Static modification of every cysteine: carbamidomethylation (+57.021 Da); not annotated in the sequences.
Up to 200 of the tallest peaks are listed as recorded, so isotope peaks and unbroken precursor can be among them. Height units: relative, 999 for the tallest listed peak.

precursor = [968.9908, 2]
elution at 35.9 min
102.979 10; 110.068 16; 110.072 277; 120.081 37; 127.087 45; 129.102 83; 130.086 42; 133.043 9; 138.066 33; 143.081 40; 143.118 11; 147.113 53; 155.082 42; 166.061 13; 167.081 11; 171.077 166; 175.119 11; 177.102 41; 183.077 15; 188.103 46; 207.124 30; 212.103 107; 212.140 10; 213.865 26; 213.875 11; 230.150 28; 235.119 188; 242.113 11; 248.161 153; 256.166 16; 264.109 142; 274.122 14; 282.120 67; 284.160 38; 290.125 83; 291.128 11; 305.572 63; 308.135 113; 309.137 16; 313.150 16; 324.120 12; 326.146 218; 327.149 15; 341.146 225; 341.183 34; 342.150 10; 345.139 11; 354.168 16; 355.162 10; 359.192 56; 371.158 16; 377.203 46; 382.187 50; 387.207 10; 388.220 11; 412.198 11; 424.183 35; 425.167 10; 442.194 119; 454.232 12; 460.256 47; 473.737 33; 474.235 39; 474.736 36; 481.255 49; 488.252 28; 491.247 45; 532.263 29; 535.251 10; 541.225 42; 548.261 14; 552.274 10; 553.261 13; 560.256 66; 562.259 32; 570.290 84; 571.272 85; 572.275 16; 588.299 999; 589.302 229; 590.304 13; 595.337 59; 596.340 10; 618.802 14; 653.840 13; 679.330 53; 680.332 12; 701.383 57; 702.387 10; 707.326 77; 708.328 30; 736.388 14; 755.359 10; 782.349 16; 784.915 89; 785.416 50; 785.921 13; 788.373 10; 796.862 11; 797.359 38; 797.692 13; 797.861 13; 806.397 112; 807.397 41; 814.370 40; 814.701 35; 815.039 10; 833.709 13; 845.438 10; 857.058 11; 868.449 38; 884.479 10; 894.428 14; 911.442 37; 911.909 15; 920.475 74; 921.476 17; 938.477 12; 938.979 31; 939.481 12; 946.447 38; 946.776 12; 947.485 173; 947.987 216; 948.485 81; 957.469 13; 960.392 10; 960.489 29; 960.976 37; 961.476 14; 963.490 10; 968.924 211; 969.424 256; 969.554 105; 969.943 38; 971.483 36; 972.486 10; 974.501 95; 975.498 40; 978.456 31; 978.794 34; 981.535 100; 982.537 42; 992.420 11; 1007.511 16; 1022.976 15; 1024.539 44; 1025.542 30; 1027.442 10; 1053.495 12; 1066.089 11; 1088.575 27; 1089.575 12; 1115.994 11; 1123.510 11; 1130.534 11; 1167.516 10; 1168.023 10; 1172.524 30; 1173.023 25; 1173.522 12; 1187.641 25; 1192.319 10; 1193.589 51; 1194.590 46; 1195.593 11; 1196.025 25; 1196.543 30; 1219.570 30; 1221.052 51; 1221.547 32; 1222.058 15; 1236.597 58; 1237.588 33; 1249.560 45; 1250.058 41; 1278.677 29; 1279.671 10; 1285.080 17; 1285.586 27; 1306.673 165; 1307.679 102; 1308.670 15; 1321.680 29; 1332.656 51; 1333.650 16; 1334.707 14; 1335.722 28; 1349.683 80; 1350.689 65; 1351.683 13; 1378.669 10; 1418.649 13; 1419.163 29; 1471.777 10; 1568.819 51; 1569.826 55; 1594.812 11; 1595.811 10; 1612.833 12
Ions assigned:
m/z 147.11: y1
m/z 248.16: y2
m/z 377.20: y3
m/z 491.25: y4
m/z 588.30: y5
m/z 701.38: y6
m/z 974.50: y8
m/z 326.15: b3
m/z 560.26: b5
m/z 707.33: b6
m/z 806.40: b7
m/z 1123.51: b9
m/z 562.26: b9++
m/z 1236.60: b10
m/z 618.80: b10++
m/z 1349.68: b11
m/z 129.10: y1-H2O
m/z 130.09: y1-NH3
m/z 230.15: y2-H2O
m/z 359.19: y3-H2O
m/z 570.29: y5-H2O
m/z 571.27: y5-NH3
m/z 957.47: y8-NH3
m/z 1594.81: y13-NH3
m/z 171.08: b2-H2O
m/z 308.14: b3-H2O
m/z 946.45: b8-NH3
m/z 1219.57: b10-NH3
m/z 1332.66: b11-NH3
m/z 532.26: a5
m/z 679.33: a6
m/z 1321.68: a11
m/z 207.12: internal HP-CO
m/z 212.10: internal PN
m/z 235.12: internal HP
m/z 274.12: internal CI
m/z 341.15: internal PNE
m/z 345.14: internal NET
m/z 382.19: internal PHF
m/z 387.21: internal CII
m/z 442.19: internal PNET
m/z 454.23: internal IPNE
m/z 481.26: internal PHFV
m/z 110.07: imm H
m/z 120.08: imm F
m/z 133.04: imm C(cam)
m/z 309.14: b3-H2O 13C
m/z 327.15: b3 13C
m/z 342.15: internal PNE 13C
m/z 572.28: y5-NH3 13C
m/z 589.30: y5 13C
m/z 590.30: y5 13C2
m/z 680.33: a6 13C
m/z 702.39: y6 13C
m/z 708.33: b6 13C
m/z 807.40: b7 13C
m/z 975.50: y8 13C
m/z 1333.65: b11-NH3 13C
m/z 1350.69: b11 13C
m/z 1351.68: b11 13C2
m/z 1595.81: y13-NH3 13C
Likeliest peptide: STHPHFVR(cit)CIIPNETK (weak, 45%) or STHPHFVR(cit)CLIPNETK (weak, 45%)

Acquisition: The origin of the sample is Mus musculus. The protease here was trypsin. The fragmentation method was HCD.